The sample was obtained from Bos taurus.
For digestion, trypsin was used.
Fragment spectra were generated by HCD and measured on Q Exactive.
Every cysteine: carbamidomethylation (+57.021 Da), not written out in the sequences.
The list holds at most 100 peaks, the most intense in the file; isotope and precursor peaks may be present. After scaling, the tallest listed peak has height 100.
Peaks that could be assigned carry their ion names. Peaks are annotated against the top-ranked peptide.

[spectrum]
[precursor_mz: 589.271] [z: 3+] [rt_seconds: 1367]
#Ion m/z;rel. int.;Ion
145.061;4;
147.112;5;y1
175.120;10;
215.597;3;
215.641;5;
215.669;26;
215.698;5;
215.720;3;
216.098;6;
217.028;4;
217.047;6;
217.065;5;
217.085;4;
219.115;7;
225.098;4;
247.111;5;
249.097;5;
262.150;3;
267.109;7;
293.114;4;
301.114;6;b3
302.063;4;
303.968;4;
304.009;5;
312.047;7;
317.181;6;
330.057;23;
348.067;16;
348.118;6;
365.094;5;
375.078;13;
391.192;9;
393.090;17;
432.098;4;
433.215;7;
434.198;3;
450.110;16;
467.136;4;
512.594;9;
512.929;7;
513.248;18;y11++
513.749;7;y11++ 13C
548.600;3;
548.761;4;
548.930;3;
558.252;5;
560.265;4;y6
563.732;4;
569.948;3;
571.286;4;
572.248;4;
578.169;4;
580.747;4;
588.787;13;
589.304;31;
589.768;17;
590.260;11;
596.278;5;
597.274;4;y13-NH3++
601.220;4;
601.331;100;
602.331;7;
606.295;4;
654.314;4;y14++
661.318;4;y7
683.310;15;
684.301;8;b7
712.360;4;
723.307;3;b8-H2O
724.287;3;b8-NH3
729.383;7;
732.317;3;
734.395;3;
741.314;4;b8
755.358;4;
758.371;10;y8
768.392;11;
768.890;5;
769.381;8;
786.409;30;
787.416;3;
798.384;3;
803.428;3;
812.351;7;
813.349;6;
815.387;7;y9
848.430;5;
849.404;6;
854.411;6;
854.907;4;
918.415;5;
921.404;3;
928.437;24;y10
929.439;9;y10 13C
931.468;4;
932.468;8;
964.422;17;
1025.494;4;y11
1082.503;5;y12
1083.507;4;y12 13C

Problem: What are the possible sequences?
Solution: NGETGPQGPP[Oxidation]GPTGPSGDK
How sure: good, 90%

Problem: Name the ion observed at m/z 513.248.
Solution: m/z 513.248: y11++, the last 11 residues (PPGPTGPSGDK), charge 2+.

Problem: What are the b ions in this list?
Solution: b3, b7 and b8.

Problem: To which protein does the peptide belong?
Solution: Collagen alpha-1(III) chain (COL3A1, P04258), residues 455 to 473.